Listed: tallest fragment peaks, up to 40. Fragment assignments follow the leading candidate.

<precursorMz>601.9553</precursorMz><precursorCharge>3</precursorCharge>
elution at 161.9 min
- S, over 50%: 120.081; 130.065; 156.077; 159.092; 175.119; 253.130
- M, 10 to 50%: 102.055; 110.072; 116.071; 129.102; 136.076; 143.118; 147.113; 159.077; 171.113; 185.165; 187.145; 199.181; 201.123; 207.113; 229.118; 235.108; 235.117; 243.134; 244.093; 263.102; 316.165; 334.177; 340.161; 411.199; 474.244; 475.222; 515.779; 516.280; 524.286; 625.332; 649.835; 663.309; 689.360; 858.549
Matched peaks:
- 156.08: y1+
- 253.13: y2+
- 340.16: y3+
- 411.20: y4+
- 524.29: y5+
- 625.33: y6+
- 235.11: b2+
- 334.18: b3+
- 235.12: y2-H2O+
- 316.17: b3-H2O+
- 207.11: a2+
- 159.08: internal AS
- 244.09: internal QD
- 102.06: E immonium
- 110.07: H immonium
- 120.08: F immonium
- 159.09: W immonium
Assignment: FSVVSTQDEWTLASPH
Confidence: almost certain
Precursor error: -1.9 ppm; Explained intensity: 54%

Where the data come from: Material from Homo sapiens was analysed. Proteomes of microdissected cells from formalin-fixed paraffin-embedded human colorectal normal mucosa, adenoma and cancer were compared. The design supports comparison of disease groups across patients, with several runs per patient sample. Sample conditions: material: colorectal tissue, microdissected cells (FFPE); clinical group: cancer. The method of fragmentation was HCD.